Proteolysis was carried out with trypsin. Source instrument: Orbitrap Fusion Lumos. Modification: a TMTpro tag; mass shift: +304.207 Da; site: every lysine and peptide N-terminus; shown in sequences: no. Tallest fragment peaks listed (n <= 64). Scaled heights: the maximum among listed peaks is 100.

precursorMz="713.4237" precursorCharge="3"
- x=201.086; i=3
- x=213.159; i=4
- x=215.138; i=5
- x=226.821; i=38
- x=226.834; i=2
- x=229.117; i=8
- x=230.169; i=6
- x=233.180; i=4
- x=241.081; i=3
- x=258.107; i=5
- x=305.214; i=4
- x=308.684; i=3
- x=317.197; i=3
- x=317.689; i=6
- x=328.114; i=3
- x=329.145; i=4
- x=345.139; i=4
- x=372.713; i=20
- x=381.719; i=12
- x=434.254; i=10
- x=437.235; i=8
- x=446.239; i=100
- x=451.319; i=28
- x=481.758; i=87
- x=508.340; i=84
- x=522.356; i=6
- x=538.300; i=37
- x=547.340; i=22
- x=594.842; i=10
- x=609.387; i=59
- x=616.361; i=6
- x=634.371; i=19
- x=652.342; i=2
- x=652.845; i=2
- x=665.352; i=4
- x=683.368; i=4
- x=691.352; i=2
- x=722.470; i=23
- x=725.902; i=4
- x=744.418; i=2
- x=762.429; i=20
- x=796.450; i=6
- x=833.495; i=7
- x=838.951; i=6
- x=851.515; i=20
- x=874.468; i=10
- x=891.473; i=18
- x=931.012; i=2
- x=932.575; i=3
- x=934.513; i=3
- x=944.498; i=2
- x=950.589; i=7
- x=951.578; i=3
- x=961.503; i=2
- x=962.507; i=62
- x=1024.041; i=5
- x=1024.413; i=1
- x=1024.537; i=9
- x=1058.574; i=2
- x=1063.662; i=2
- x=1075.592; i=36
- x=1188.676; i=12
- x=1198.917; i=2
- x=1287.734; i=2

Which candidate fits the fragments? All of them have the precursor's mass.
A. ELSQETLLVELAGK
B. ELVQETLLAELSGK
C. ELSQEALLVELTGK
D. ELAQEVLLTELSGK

C

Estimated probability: 99%
Peaks accounted for: 508.340 = y2, 962.507 = b6, 609.387 = y3, 1075.592 = b7, 451.319 = y1, 722.470 = y4, 547.340 = b2, 851.515 = y5, 762.429 = b4, 634.371 = b3, 891.473 = b5, 1188.676 = b8, 434.254 = b1, 229.117 = int(VE), 950.589 = y6, 833.495 = y5-H2O, 616.361 = b3-H2O, 258.107 = int(QE), 215.138 = int(LT), 213.159 = int(LV), 329.145 = int(QEA), 305.214 = intact tag, 345.139 = int(SQE), 932.575 = y6-H2O, 201.086 = int(EA), 934.513 = a6, 1063.662 = y7, 944.498 = b6-H2O, 1058.574 = b7-NH3, 744.418 = b4-H2O, 1287.734 = b9